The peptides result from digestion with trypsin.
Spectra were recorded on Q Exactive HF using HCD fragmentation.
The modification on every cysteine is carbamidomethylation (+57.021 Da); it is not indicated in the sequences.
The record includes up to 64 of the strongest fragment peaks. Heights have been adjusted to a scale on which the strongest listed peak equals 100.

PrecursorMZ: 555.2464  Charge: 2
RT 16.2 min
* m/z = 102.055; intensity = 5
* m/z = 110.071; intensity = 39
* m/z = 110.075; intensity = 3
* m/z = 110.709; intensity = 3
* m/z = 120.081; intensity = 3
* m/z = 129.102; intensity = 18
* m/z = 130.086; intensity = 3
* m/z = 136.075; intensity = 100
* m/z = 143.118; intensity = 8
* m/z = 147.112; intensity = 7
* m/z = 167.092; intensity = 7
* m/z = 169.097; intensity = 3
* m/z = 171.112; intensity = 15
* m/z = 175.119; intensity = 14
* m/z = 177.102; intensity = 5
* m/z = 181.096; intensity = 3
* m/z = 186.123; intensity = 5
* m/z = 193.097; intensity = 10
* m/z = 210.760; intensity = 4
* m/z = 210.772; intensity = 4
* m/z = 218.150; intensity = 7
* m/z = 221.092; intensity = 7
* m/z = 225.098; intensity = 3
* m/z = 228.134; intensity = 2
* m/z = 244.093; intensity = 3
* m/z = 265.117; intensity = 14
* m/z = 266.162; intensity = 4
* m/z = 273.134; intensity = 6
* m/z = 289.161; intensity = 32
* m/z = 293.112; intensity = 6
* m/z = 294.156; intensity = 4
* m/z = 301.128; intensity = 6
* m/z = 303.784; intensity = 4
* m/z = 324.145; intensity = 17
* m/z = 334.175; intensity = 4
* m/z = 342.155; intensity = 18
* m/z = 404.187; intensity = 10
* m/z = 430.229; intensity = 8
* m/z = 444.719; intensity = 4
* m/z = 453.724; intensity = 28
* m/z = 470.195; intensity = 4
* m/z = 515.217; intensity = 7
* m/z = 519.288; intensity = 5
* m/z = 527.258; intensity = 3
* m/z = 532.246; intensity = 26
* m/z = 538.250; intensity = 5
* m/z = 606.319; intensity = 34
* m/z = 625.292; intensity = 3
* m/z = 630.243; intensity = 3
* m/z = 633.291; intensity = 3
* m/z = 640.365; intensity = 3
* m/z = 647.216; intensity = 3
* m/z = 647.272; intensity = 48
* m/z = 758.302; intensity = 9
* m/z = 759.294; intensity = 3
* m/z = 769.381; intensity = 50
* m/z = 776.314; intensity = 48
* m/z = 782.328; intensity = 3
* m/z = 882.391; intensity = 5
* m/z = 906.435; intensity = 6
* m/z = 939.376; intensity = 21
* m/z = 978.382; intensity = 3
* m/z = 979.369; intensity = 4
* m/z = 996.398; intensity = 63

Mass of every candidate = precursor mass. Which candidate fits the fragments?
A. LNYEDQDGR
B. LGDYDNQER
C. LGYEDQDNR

C
Matched b and y fragment ions: 3 for A, 5 for B and 11 for C.

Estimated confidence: high, 99%
Labelled peaks: 102.055: immonium E, 136.075: immonium Y, 143.118: a2, 171.112: b2, 175.119: y1, 193.097: GY-CO internal, 221.092: GY internal, 244.093: DQ internal, 265.117: YE-CO internal, 289.161: y2, 293.112: YE internal, 334.175: b3, 404.187: y3, 470.195: y7++, 515.217: y4-NH3, 532.246: y4, 630.243: y5-NH3, 647.272: y5, 758.302: y6-H2O, 759.294: y6-NH3, 776.314: y6, 939.376: y7, 978.382: y8-H2O, 979.369: y8-NH3, 996.398: y8